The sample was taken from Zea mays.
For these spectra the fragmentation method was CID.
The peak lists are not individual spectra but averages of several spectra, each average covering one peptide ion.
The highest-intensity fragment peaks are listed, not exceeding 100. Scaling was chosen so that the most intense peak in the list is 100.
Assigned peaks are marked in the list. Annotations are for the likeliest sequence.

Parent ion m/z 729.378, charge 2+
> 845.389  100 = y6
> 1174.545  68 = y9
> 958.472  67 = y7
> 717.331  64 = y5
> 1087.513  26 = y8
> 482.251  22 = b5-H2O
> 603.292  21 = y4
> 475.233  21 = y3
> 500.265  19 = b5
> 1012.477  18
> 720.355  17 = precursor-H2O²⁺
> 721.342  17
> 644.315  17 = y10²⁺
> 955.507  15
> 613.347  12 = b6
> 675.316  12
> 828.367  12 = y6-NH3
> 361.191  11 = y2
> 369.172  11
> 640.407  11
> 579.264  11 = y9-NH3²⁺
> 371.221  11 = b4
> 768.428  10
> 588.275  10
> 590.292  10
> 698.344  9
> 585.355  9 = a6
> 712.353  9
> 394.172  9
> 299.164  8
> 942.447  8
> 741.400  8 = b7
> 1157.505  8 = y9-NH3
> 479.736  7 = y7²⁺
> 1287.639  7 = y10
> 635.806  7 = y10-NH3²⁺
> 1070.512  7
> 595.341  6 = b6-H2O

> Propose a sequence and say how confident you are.
GLISELQNQNWR
Posterior probability: 99%